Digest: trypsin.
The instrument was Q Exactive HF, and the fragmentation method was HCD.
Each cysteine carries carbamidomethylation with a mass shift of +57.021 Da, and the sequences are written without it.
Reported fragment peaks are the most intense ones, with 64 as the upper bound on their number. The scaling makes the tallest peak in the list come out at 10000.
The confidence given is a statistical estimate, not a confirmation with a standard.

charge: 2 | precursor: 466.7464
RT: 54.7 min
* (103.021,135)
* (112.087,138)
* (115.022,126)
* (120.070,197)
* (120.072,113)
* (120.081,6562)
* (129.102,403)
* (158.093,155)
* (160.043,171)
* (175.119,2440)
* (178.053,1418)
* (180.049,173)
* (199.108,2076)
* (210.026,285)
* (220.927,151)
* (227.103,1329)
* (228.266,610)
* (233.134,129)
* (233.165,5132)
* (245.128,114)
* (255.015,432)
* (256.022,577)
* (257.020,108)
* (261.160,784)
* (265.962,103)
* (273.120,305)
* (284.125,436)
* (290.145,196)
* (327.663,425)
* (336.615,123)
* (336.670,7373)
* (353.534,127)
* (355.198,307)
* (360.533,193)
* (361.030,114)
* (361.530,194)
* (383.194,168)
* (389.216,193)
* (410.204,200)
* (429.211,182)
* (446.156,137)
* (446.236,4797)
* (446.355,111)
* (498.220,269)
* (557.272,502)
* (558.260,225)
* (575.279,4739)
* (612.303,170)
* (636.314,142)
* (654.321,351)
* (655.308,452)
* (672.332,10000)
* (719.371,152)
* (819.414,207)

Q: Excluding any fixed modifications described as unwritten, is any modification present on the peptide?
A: No, none.

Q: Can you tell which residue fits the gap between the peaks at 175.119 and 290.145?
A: The residue matching the gap of 115.026 is aspartate (D), residue mass 115.027.

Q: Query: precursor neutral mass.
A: Using (m/z − 1.00728) × 2, the mass is 931.478 Da.

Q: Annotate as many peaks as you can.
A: 672.332: y6, 336.670: y6(2+), 120.081: Imm-F, 233.165: a2, 446.236: y4, 575.279: y5, 175.119: y1, 199.108: internal-PE-CO, 227.103: internal-PE, 261.160: b2, 557.272: y5-H2O, 655.308: y6-NH3, 284.125: internal-PEG, 327.663: y6-H2O(2+), 654.321: y6-H2O, 273.120: y2-NH3, 498.220: internal-PEGVD, 410.204: y7(2+), 290.145: y2, 389.216: y3, 429.211: y4-NH3, 383.194: internal-PEGV, 158.093: y1-NH3, 112.087: Imm-R-NH3, 245.128: internal-FP

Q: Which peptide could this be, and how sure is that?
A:
1. LFPEGVDR (confidence 99%)

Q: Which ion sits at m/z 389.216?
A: m/z 389.216 is due to y3, that is, the last 3 residues (VDR), charge 1+.